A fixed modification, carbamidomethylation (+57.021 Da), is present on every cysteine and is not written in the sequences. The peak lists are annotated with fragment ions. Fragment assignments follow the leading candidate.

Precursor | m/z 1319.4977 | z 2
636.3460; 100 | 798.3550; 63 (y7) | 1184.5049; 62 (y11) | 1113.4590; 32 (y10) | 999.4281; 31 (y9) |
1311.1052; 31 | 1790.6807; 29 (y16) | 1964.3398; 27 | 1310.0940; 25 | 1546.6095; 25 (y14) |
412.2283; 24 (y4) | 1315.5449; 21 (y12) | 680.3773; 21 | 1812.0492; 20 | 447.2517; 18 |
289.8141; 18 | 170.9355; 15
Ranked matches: {"GADCTEDVDECAMANSNPCEHAGK": "90%"}
Molecular formula: C100H156N32O44S4
Share of listed intensity explained: 51%
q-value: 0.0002
Protein's organism: Homo sapiens

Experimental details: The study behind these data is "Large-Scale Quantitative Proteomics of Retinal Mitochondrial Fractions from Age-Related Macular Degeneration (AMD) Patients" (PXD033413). The sample originates from Homo sapiens. Protein digestion was performed with trypsin. The mass spectrometer used for acquisition was Orbitrap Fusion Lumos.